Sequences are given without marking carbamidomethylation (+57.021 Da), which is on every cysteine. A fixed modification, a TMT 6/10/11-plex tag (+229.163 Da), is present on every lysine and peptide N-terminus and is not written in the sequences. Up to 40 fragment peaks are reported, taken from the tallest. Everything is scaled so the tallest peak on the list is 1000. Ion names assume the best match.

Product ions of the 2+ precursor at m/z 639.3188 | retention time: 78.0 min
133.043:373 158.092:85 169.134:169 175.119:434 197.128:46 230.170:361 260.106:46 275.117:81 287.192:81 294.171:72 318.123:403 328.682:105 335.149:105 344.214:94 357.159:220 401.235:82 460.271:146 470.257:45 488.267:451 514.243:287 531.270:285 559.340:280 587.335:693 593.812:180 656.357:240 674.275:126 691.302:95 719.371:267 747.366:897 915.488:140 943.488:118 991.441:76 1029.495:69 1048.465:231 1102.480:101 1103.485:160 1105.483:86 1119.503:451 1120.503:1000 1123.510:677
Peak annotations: 175.119: y_1 +R | 335.149: y_2 +C | 531.270: y_4 +PV | 691.302: y_5 +C | 991.441: y_9 | 287.192: b_1 +G | 344.214: b_2 +G | 401.235: b_3 +G | 488.267: b_4 +S | 587.335: b_5 +V | 747.366: b_6 +C | 943.488: b_8 +PV | 158.092: y_1-NH3 | 318.123: y_2-NH3 | 514.243: y_4-NH3 | 674.275: y_5-NH3 | 470.257: b_4-H2O | 460.271: a_4 | 559.340: a_5 | 719.371: a_6 | 915.488: a_8 | 169.134: int(PV-CO) | 197.128: int(PV) | 260.106: int(VC) | 357.159: int(VCP) | 133.043: imm C(cam) | 230.170: whole tag
Match: GGGSVCPVCR (near certain)
PTMs: only the fixed ones | Formula: C48[13C]4H89N16[15N]O16S2 | Calculated mass: 1276.6219 Da | Mass error: +0.9 ppm | Matched intensity: 65% | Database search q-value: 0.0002 | Species: Homo sapiens | Measured neutral mass: 1276.623 Da

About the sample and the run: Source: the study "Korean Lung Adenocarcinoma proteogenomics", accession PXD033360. Species sampled: Homo sapiens. Sample conditions: material: lung tissue; clinical group: never-smoker lung adenocarcinoma without EGFR or ALK alteration; extract: tryptic peptides, high-pH reversed-phase fraction, global proteome; fraction: 4. Enzymatic digestion was performed using trypsin. Acquisition details: instrument Q Exactive, fragmentation HCD.